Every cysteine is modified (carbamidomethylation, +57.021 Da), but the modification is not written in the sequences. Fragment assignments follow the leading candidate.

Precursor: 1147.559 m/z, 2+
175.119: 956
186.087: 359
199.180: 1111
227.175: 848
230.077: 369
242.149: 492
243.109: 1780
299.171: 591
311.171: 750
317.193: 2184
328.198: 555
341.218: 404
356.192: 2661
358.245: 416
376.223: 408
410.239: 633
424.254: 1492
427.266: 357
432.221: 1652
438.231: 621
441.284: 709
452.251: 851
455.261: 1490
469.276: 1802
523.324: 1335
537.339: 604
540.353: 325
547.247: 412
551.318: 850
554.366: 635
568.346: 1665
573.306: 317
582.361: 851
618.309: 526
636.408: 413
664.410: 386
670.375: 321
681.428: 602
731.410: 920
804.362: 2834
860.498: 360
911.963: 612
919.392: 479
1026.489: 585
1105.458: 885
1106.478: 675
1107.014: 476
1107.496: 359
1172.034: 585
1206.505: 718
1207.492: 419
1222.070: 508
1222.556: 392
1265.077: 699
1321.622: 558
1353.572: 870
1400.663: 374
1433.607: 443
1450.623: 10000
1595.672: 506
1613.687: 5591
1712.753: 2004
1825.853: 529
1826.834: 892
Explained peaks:
m/z 175.119: y1+
m/z 317.193: y3+
m/z 432.221: y4+
m/z 547.247: y5+
m/z 804.362: y7+
m/z 919.392: y8+
m/z 1105.458: y10+
m/z 1206.505: y11+
m/z 1353.572: y12+
m/z 1450.623: y13+
m/z 1613.687: y14+
m/z 1712.753: y15+
m/z 1825.853: y16+
m/z 227.175: b2+
m/z 341.218: b4+
m/z 469.276: b5+
m/z 582.361: b6+
m/z 681.428: b7+
m/z 1433.607: y13-NH3+
m/z 1595.672: y14-H2O+
m/z 452.251: b5-NH3+
m/z 199.180: a2+
m/z 441.284: a5+
m/z 554.366: a6+
m/z 186.087: int. GQ
m/z 242.149: int. QL
m/z 243.109: int. GGQ
m/z 299.171: int. GQL
m/z 356.192: int. IGGQ
m/z 376.223: int. LVY
Call: LIGGQLVYPFTGEDWADDAAR, probability 99%
Molecular formula: C104H152N26O33 | Intensity explained: 67% | Bonds covered: 15 of 20 | Protein: [acyl-carrier-protein] S-malonyltransferase (SPO0586, Q5LVV9) | Organism: Ruegeria pomeroyi

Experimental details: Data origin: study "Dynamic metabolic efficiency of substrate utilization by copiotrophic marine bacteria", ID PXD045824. The study covers Alteromonas macleodii and Ruegeria pomeroyi DSS-3. Conditions of this sample: strain: DSS-3; material: cells; medium: acetate. Digestion enzyme: trypsin. The experiment used Orbitrap Fusion as its mass spectrometer.